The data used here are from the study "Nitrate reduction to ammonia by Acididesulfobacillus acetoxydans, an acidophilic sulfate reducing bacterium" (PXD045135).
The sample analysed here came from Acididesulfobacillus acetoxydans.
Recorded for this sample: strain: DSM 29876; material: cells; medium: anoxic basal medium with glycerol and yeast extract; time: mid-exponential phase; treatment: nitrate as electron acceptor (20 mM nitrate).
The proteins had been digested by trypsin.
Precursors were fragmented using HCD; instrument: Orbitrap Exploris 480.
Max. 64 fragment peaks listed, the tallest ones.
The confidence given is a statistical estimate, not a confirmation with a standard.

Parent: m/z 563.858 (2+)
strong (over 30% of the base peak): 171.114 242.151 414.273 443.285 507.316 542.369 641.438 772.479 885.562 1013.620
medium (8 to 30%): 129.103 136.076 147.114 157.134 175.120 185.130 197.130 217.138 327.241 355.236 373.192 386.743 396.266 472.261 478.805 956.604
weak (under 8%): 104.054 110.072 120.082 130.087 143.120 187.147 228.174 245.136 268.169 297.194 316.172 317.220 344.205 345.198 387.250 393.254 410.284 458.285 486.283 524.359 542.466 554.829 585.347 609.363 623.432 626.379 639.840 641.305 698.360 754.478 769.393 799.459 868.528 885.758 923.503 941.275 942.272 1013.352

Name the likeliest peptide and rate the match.
LGALMVKPGLK
ID confidence: very strong

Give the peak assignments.
y1 (147.114), y3 (317.220), y4 (414.273), y5 (542.369), y6 (641.438), y7 (772.479), y7^2 (386.743), y8 (885.562), y8^2 (443.285), y9 (956.604), y9^2 (478.805), y10 (1013.620), y10^2 (507.316), b2 (171.114), b3 (242.151), b4 (355.236), b6 (585.347), y1-H2O (129.103), y1-NH3 (130.087), a2 (143.120), a4 (327.241), int. AL-CO (157.134), int. AL (185.130), int. VK (228.174), int. PGL (268.169), int. ALM (316.172), int. GALM (373.192), immonium M (104.054)

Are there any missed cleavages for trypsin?
Zero missed sites.

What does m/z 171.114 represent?
It is b2 at m/z 171.114: the first 2 residues (LG), charge 1+.

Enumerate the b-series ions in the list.
b2, b3, b4 and b6.